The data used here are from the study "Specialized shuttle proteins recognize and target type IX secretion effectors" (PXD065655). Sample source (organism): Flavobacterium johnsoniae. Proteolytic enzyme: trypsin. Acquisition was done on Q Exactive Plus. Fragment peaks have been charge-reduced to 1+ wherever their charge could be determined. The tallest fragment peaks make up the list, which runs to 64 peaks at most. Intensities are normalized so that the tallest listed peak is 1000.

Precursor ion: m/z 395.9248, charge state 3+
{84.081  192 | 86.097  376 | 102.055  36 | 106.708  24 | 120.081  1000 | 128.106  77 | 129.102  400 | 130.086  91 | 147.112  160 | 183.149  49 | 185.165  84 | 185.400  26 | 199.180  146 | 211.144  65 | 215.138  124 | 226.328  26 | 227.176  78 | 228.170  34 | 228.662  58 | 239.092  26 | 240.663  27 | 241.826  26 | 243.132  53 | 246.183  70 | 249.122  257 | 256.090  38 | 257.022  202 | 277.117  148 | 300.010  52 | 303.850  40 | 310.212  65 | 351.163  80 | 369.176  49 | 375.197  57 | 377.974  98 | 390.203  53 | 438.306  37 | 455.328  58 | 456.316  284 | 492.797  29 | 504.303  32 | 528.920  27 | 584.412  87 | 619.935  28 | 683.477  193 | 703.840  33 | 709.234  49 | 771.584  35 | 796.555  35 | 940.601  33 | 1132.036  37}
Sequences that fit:
- FELIVKPIVK [confident]
Theoretical neutral mass: 1184.7533 Da
Explained intensity: 78%
Protein's organism: Flavobacterium johnsoniae
Residues whose order the peaks leave open: F1-E2, P7-I8
Peak annotations:
{84.081  192 [imm(K-NH3)] | 86.097  376 [imm(L/I)] | 102.055  36 [imm(E)] | 106.708  24 [?] | 120.081  1000 [imm(F)] | 128.106  77 [?] | 129.102  400 [y1-H2O] | 130.086  91 [y1-NH3] | 147.112  160 [y1] | 183.149  49 [int PI-CO] | 185.165  84 [?] | 185.400  26 [?] | 199.180  146 [int LI-CO] | 211.144  65 [int PI] | 215.138  124 [int EL-CO] | 226.328  26 [?] | 227.176  78 [int LI] | 228.170  34 [y2-H2O] | 228.662  58 [y4^2] | 239.092  26 [?] | 240.663  27 [?] | 241.826  26 [?] | 243.132  53 [int EL] | 246.183  70 [y2] | 249.122  257 [a2] | 256.090  38 [?] | 257.022  202 [?] | 277.117  148 [b2] | 300.010  52 [?] | 303.850  40 [?] | 310.212  65 [int PIV] | 351.163  80 [?] | 369.176  49 [?] | 375.197  57 [?] | 377.974  98 [?] | 390.203  53 [b3] | 438.306  37 [y4-H2O] | 455.328  58 [y8^2] | 456.316  284 [y4] | 492.797  29 [?] | 504.303  32 [?] | 528.920  27 [?] | 584.412  87 [y5] | 619.935  28 [?] | 683.477  193 [y6] | 703.840  33 [?] | 709.234  49 [?] | 771.584  35 [?] | 796.555  35 [y7] | 940.601  33 [b8] | 1132.036  37 [?]}